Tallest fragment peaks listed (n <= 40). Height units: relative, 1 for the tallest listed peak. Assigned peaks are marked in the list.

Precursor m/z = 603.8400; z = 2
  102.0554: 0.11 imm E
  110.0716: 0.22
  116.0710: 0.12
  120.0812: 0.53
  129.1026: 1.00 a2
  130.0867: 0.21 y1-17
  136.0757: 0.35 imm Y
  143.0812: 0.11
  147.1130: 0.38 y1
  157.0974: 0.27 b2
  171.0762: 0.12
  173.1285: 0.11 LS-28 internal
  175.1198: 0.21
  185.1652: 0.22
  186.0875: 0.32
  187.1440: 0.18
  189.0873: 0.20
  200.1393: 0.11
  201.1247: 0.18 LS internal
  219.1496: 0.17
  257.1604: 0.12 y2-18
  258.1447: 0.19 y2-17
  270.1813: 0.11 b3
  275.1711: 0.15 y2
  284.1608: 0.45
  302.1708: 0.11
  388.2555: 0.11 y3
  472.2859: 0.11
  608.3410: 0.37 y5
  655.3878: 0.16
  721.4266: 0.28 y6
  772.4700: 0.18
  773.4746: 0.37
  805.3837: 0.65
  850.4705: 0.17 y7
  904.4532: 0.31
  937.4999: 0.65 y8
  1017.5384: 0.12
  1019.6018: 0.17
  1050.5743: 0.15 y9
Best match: GVLSELGYIQK, almost certain, 99%
Modified residues: none | Molecular formula: C55H91N13O17 | Share of listed intensity explained: 49% | Backbone bonds with an ion: 8 of 10 | Protein: NADH-cytochrome b5 reductase, putative (Tb07.13M20.750, Q57Y81) | Residues: 272-282 | Organism: Trypanosoma brucei | Stretches of unproven order: G1-V2, G7-Y8

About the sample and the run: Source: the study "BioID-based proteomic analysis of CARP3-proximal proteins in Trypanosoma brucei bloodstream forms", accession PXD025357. Species: Trypanosoma brucei. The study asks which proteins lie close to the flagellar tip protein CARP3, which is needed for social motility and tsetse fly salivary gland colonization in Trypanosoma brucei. Sample details: material: cells; time: bloodstream form. enzyme=trypsin. Instrument | Q Exactive. Where isotope peaks gave a fragment's charge, it was converted to its singly charged m/z.